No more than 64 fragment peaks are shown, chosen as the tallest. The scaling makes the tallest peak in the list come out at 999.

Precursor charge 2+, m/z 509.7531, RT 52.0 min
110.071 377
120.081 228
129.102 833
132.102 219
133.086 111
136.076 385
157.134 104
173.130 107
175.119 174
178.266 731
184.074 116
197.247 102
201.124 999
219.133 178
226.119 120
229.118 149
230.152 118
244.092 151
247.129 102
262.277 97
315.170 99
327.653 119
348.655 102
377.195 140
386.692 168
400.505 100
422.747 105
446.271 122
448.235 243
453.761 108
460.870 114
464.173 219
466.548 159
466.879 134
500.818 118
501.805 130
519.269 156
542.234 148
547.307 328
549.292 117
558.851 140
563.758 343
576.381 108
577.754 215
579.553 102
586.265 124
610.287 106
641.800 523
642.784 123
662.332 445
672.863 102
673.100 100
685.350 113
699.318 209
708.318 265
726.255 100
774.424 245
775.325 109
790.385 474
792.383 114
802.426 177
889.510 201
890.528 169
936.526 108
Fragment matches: a2+ (201.124), y7+ (790.385), y6+ (662.332), y5+ (547.307), y4+ (448.235), y1+ (175.119), y7-H2O++ (386.692), b2+ (229.118), y3+ (377.195)
Possible peptides:
  DIQDVAVCR	very high, 99%
Modified residues: none; Elemental formula: C41H71N13O15S; Mass error: +0.3 ppm; Matched intensity: 24%; Bonds covered: 6 of 8; Protein: BLOC-2 complex member HPS5 (HPS5, Q9UPZ3); Protein's organism: Homo sapiens; Measured neutral mass: 1017.492 Da

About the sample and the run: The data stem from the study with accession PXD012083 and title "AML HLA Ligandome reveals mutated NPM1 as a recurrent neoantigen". The sample comes from Homo sapiens. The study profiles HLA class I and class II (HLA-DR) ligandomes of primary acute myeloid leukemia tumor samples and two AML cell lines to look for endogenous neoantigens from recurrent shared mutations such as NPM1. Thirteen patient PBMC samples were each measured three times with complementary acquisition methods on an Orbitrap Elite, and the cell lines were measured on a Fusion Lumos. Sample conditions: clinical group: acute myeloid leukemia; extract: HLA-bound peptides (immunoprecipitation). The peptides were not produced by a protease digestion step. Peptides were fragmented with HCD.